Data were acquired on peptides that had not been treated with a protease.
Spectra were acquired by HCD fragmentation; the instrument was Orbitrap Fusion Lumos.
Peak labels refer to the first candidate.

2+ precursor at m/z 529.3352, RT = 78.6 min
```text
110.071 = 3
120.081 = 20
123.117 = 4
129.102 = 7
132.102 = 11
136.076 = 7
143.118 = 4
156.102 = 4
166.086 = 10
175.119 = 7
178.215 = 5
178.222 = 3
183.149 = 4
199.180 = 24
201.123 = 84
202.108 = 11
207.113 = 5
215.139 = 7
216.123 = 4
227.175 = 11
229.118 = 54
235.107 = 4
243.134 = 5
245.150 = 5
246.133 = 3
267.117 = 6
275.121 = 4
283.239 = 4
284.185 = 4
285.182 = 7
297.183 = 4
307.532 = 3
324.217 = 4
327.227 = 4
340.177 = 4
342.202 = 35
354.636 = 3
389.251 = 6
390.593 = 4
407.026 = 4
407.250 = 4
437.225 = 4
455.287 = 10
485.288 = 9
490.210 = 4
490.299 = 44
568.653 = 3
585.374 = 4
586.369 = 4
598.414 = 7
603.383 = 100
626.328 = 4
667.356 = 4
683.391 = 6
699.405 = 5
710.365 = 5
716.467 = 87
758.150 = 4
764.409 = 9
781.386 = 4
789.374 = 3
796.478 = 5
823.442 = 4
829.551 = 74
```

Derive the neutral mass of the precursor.
By the relation M = (m/z − 1.00728) × 2, M is 1056.656 Da.

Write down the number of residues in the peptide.
Number of residues: 9.

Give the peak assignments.
175.119 y1, 389.251 y3, 490.299 y4, 603.383 y5, 716.467 y6, 829.551 y7, 229.118 b2, 342.202 b3, 455.287 b4, 585.374 y5-H2O, 201.123 a2, 199.180 int II-CO, 215.139 int LT, 227.175 int II

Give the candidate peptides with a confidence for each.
{"DIIILTITR": "high"}

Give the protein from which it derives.
3-hydroxy-3-methylglutaryl-coenzyme A reductase (HMGCR, P04035), residues 61 to 69.

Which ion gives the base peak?
Ion y5 is the peak at m/z 603.383: the last 5 residues (LTITR), charge 1+.